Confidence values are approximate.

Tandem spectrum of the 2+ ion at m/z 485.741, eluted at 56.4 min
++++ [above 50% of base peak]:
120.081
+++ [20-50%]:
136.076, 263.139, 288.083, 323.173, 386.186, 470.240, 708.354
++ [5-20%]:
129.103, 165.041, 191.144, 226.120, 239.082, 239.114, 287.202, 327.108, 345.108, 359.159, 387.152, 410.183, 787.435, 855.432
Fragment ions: 263.139 = y2, 239.114 = b2, 386.186 = b3, 708.354 = b6, 855.432 = b7, 226.120 = internal-PQ, 323.173 = internal-PPQ, 120.081 = imm(F)
Match: THFPPQFP (confidence 95%)
Modifications: none
Elemental formula: C48H63N11O11
Theoretical neutral mass: 969.4709 Da
Bonds covered: 4 of 7
Protein: tripeptidyl-peptidase II (AO090011000235, Q2U0Z5)
Position in protein: 405-412
Species: Aspergillus oryzae
Order not shown by the fragments: T1-H2, P4-Q6

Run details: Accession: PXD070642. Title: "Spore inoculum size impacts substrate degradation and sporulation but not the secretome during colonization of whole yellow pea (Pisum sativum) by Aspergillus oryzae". Species listed for the study: Lathyrus oleraceus and Aspergillus oryzae RIB40. The peptides result from digestion with trypsin. Analysis was carried out on Orbitrap Exploris 480.